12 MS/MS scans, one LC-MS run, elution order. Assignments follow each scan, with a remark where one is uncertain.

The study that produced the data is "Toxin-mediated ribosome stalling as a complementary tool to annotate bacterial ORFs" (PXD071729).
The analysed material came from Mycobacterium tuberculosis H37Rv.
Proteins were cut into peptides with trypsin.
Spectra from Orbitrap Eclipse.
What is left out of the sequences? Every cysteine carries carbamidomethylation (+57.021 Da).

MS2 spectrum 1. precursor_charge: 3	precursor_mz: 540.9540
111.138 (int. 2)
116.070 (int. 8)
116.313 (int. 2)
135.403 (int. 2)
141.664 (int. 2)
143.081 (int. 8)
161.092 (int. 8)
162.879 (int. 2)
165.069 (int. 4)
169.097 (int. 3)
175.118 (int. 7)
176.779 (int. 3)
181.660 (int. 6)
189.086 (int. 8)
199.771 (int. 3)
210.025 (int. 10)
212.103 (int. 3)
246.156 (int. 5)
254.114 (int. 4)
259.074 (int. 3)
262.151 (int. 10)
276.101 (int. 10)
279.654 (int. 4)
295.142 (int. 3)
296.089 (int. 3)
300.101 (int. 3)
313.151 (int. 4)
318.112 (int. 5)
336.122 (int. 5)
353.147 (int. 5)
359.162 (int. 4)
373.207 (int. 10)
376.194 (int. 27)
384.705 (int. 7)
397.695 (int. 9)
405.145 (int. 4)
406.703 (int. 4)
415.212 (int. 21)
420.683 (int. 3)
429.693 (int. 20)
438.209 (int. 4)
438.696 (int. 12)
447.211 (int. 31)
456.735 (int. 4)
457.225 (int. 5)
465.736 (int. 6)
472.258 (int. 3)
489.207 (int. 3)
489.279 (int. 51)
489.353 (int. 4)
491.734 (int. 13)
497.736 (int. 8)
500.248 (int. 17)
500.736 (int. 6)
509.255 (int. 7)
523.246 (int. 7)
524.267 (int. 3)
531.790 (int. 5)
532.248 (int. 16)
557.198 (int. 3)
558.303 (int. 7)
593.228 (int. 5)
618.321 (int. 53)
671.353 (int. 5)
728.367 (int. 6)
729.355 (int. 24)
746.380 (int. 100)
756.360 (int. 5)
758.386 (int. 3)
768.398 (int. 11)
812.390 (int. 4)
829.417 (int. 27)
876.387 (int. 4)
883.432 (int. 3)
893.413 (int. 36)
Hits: not identified

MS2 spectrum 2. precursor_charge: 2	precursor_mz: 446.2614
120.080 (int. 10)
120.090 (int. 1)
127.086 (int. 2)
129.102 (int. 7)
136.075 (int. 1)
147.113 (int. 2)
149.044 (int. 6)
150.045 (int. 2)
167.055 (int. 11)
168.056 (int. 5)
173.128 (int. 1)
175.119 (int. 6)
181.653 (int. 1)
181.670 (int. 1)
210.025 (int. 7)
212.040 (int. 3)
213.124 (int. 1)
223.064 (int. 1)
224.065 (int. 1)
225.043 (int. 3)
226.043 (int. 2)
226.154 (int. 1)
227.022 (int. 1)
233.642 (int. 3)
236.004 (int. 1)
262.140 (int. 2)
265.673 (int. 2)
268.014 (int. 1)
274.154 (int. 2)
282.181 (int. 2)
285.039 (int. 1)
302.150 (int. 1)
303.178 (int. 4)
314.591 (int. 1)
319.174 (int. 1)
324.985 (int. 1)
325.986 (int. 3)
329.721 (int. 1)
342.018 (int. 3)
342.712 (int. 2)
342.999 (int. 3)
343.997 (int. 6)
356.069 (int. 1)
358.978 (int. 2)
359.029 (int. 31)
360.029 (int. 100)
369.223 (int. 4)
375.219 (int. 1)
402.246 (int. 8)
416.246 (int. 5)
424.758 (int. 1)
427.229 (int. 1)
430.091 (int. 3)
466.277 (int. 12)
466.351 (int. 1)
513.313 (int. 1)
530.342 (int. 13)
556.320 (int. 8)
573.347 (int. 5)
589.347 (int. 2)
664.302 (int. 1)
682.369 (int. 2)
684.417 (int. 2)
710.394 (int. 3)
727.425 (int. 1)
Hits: no confident match

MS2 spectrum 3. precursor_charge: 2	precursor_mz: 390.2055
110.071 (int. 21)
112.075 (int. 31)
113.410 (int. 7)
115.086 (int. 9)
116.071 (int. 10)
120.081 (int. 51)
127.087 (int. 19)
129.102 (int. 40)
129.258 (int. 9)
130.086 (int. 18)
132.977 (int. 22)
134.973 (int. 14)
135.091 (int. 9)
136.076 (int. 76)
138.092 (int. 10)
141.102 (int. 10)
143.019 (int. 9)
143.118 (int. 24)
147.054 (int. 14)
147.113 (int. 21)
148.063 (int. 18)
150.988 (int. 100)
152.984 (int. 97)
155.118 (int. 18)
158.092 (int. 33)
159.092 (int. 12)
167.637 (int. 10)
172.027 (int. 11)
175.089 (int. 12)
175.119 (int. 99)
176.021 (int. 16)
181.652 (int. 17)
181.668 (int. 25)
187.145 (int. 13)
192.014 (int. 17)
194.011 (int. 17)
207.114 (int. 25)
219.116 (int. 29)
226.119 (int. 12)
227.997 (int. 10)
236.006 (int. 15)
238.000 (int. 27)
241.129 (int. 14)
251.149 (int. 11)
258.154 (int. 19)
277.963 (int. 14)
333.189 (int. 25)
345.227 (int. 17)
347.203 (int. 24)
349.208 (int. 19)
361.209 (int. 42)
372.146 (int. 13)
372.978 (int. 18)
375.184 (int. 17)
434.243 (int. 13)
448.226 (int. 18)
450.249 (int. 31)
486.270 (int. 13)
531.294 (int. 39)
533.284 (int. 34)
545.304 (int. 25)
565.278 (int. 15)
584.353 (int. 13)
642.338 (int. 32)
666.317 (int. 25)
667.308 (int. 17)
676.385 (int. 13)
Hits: unassigned

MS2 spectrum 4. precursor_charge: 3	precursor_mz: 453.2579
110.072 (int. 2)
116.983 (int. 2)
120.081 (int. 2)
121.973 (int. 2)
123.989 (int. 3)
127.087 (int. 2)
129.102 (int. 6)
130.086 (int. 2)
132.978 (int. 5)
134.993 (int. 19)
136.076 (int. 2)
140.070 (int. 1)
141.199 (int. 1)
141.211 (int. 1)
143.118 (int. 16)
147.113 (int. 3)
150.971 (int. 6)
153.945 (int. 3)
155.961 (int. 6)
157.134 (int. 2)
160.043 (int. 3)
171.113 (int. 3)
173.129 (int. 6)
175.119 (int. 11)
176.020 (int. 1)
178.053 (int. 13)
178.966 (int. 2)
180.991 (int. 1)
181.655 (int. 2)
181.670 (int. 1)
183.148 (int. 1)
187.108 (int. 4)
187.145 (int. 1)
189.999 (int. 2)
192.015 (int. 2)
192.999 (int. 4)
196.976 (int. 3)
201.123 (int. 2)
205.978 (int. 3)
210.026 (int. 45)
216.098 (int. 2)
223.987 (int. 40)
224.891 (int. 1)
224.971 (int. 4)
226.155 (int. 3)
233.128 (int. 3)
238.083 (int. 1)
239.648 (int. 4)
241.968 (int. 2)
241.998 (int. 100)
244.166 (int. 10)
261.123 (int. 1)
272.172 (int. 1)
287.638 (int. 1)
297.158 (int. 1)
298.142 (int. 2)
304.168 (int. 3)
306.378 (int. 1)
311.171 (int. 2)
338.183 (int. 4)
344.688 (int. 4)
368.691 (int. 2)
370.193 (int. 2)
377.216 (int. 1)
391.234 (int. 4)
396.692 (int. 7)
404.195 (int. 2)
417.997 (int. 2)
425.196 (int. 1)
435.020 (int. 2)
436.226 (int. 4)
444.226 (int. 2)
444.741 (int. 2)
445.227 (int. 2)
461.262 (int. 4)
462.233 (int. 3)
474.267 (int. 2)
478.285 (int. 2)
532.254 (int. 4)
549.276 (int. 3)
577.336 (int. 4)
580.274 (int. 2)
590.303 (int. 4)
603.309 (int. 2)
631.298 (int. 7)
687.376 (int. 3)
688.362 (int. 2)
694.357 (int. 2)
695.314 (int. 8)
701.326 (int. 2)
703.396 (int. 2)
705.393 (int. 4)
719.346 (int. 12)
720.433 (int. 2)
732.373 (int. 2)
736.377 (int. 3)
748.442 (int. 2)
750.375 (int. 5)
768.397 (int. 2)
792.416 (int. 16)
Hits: no confident match

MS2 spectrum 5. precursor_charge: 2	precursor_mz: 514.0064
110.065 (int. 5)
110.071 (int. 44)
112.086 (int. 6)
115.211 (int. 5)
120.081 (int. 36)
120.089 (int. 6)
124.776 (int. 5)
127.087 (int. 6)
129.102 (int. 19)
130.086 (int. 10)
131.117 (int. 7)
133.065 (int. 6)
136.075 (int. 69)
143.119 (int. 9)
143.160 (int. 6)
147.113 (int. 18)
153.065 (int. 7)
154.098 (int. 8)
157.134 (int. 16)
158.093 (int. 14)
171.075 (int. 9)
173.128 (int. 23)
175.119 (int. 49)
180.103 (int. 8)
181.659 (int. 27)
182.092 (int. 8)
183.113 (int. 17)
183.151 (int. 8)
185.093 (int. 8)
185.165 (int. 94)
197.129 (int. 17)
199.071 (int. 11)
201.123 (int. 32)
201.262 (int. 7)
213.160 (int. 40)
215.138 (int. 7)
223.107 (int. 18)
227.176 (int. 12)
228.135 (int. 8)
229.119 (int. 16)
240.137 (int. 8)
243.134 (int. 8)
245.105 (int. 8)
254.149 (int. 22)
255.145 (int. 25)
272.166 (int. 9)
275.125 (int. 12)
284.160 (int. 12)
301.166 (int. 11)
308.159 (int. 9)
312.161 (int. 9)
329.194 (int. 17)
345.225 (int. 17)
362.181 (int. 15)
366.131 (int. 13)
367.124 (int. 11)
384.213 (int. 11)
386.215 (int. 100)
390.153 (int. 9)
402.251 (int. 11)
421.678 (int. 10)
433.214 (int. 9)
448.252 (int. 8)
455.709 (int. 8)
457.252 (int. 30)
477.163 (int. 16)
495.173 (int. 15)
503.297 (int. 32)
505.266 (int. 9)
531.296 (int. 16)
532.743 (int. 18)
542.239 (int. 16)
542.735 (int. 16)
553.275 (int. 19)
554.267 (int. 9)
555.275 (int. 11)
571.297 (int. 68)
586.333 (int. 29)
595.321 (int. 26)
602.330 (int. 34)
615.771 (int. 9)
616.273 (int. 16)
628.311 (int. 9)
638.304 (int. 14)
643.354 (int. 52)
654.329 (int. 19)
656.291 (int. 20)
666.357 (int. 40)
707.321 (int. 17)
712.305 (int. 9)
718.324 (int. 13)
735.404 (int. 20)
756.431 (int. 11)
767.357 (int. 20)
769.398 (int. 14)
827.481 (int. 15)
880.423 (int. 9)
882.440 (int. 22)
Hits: no reliable match
Several fragments fit a peptide of similar m/z: IVESYDLM[Oxidation]NAGGPR (3+, m/z 513.25): y1 175.119, b2 213.160, y3 329.194, y4 386.215, y5 457.252, y6 571.297, b6 707.321

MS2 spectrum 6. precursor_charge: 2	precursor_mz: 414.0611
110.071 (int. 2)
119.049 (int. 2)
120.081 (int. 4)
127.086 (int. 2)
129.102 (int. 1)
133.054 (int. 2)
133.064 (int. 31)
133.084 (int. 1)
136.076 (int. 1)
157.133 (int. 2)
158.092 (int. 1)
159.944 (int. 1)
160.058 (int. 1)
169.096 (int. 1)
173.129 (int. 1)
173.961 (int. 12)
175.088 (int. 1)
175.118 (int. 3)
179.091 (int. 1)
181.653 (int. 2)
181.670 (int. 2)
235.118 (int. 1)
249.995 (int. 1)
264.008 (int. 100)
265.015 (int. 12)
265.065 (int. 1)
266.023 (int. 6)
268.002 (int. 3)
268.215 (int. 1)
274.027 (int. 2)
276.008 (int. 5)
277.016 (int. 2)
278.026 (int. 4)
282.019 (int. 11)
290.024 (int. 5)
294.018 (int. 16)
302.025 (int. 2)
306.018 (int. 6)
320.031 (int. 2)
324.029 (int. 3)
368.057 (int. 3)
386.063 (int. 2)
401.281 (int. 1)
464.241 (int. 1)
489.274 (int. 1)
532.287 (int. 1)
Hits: not identified

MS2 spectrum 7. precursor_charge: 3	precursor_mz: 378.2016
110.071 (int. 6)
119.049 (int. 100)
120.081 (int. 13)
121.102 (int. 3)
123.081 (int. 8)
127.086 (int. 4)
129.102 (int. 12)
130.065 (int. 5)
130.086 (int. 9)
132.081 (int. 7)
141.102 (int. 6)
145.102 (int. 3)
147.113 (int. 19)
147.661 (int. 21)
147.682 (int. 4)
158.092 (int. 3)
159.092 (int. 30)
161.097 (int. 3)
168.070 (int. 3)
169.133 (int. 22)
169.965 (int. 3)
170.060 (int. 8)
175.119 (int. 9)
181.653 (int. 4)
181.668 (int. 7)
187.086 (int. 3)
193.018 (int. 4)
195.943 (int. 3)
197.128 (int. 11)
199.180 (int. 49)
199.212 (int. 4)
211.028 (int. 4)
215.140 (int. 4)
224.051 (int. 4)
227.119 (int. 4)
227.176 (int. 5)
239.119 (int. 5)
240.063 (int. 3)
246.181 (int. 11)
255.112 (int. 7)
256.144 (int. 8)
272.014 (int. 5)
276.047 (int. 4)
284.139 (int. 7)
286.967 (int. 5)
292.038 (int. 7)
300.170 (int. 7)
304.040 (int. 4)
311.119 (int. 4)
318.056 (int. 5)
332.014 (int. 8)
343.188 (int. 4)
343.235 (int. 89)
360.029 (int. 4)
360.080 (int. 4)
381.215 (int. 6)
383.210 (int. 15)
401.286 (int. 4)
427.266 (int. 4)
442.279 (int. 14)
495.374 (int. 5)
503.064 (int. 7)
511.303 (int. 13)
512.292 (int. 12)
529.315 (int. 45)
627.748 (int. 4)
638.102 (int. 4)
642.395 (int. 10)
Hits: no reliable match

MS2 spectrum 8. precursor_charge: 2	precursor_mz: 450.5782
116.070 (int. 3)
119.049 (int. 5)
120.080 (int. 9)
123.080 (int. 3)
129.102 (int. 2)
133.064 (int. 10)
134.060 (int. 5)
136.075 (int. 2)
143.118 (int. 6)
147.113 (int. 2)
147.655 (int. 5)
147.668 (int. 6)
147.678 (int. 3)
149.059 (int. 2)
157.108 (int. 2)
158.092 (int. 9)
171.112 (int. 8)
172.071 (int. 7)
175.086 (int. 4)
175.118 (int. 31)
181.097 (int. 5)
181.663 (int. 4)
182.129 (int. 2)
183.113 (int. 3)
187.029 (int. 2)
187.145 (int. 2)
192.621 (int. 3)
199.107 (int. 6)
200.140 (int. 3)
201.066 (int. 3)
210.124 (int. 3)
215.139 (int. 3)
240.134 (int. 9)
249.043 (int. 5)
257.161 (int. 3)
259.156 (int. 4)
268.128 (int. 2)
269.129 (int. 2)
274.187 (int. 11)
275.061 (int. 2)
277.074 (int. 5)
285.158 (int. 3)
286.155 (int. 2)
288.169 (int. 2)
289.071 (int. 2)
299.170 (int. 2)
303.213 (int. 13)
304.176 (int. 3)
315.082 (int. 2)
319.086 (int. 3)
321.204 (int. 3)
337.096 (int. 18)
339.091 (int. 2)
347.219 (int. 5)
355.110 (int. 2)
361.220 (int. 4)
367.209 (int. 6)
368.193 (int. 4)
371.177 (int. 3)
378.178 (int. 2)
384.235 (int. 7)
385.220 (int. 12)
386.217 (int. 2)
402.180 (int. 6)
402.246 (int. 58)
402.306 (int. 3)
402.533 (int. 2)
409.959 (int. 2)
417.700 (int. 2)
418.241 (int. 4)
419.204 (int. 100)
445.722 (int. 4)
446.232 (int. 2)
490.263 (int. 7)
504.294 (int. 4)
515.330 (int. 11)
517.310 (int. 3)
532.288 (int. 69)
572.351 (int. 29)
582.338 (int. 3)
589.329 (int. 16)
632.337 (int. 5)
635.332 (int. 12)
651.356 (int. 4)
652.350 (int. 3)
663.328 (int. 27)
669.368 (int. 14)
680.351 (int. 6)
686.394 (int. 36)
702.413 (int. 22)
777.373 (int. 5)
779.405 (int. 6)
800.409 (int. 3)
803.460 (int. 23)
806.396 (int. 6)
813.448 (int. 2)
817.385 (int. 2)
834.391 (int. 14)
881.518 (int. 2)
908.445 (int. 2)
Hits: no confident match
Several fragments fit a peptide of similar m/z: RFDLMNGIQVR (3+, m/z 450.24): y1 175.118, y2 274.187, b2 304.176, y3 402.246, b3 419.204, y4 515.330, b4 532.288, y5 572.351, b5 663.328, y6 686.394, b6 777.373, b7 834.391

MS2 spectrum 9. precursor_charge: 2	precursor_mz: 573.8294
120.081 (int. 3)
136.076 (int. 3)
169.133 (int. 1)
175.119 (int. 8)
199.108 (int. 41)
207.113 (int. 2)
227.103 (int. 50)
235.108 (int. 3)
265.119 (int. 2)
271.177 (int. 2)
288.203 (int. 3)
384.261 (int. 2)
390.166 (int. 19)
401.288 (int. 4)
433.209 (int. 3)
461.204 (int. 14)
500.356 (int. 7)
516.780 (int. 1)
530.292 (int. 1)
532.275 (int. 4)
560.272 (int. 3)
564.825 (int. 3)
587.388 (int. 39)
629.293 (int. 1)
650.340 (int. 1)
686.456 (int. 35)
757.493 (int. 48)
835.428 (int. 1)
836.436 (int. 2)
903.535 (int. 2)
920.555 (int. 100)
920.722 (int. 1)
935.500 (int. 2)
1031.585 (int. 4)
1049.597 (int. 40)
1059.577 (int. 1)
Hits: {"SISSNAVSILR": "tentative", "SISSNASVILR": "doubtful"}
Two adjacent residues could be the other way round.
Fragment ions (best match): {"y1": 175.119, "y2-NH3": 271.177, "y2": 288.203, "y3-NH3": 384.261, "y3": 401.288, "a6": 532.275, "b6": 560.272, "precursor-H2O++": 564.825, "y5": 587.388}

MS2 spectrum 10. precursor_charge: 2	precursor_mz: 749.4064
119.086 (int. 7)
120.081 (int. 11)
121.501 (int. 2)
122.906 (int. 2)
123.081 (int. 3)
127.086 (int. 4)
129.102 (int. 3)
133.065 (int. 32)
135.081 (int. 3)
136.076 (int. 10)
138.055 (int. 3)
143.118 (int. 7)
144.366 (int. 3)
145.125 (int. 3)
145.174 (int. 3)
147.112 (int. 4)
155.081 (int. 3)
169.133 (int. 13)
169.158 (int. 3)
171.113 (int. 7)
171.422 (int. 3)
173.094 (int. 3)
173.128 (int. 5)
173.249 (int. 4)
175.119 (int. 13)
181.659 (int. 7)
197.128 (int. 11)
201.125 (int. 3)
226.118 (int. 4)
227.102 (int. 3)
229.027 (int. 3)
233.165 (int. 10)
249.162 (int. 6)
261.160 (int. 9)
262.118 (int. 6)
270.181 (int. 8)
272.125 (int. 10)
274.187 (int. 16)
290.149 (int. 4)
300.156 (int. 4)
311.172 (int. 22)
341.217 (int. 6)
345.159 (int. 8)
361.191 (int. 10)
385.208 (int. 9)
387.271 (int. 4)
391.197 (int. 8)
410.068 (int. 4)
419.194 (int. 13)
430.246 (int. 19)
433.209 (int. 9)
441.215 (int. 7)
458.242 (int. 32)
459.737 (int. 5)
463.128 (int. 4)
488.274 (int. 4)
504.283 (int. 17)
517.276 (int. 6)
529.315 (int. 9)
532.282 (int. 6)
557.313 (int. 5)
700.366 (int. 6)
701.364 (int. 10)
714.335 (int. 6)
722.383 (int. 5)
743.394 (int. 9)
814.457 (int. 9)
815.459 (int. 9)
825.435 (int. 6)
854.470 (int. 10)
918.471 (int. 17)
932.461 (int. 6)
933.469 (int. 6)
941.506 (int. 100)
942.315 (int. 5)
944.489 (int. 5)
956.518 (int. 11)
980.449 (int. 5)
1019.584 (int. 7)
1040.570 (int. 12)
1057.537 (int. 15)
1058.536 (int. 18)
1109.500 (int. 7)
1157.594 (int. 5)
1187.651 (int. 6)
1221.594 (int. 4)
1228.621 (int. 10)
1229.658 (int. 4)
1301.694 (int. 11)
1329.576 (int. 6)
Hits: {"PVNFVPVIDQDVR": "fairly confident"}
Modified residues: none
Chemical formula: C68H108N18O20
Fragment ions: {"imm. F": 120.081, "a2": 169.133, "y1": 175.119, "b2": 197.128, "y2": 274.187, "b3": 311.172, "int(VNF)": 361.191, "a4": 430.246, "b4-NH3": 441.215, "b4": 458.242, "y4": 517.276, "a5": 529.315, "b5": 557.313, "y8": 941.506, "y9": 1040.570, "y10": 1187.651, "y11": 1301.694}

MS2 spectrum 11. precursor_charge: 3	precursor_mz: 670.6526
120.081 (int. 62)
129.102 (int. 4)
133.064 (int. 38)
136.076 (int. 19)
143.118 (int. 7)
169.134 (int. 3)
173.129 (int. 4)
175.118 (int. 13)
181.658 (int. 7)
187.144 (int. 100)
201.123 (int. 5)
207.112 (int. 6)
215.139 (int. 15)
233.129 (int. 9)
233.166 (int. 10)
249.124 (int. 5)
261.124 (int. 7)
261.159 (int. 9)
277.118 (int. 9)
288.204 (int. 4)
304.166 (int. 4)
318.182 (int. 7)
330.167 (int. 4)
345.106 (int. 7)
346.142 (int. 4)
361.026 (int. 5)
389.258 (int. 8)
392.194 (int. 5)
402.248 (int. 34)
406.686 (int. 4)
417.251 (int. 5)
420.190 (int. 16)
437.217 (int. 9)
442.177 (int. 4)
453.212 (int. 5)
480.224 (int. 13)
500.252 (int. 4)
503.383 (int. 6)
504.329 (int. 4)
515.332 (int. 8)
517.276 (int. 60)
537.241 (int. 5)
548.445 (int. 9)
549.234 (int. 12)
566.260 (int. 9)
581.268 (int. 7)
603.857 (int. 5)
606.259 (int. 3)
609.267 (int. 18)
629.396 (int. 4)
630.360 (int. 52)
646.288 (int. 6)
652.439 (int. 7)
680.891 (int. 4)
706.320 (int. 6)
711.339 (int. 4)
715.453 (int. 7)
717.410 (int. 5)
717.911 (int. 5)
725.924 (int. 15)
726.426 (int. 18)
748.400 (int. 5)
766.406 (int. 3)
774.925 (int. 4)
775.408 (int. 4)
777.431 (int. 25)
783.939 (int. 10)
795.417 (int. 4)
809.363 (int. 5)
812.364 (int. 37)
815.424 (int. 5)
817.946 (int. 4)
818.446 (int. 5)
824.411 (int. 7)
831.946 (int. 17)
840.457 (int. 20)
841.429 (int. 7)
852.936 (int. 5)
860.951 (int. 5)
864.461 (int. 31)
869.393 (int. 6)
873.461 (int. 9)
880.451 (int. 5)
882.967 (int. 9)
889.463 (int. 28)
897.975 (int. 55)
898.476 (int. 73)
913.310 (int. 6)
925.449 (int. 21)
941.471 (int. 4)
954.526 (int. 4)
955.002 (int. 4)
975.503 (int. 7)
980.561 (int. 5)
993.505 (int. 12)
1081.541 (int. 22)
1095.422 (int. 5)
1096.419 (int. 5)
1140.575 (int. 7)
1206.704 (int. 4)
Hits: not identified

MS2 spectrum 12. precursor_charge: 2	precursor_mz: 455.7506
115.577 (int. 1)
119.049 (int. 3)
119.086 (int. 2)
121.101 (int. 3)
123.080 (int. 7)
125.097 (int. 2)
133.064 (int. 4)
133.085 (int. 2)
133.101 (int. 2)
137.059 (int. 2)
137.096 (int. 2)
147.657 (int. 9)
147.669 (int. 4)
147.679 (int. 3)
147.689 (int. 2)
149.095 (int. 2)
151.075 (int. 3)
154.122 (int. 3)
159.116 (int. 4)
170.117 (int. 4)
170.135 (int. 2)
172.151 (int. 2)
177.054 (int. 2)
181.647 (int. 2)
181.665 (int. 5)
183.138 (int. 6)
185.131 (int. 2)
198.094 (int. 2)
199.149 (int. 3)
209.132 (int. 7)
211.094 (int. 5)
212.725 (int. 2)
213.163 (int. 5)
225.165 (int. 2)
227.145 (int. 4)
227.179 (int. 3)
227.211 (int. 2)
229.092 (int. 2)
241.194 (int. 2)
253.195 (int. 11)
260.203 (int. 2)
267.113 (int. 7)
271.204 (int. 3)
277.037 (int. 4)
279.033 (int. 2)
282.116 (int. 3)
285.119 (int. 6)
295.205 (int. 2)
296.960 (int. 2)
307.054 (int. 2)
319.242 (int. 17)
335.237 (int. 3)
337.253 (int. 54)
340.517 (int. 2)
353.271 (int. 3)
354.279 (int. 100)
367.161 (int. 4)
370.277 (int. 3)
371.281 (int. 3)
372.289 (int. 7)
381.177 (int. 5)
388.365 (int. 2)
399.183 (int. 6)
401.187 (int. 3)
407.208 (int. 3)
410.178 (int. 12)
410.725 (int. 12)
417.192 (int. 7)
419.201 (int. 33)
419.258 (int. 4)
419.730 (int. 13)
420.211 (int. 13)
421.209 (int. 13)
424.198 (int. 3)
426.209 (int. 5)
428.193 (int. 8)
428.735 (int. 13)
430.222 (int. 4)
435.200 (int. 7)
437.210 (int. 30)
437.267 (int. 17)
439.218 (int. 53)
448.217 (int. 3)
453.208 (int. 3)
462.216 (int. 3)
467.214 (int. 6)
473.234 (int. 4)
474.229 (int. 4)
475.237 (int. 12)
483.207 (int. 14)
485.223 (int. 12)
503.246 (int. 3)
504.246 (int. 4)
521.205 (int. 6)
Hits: unidentified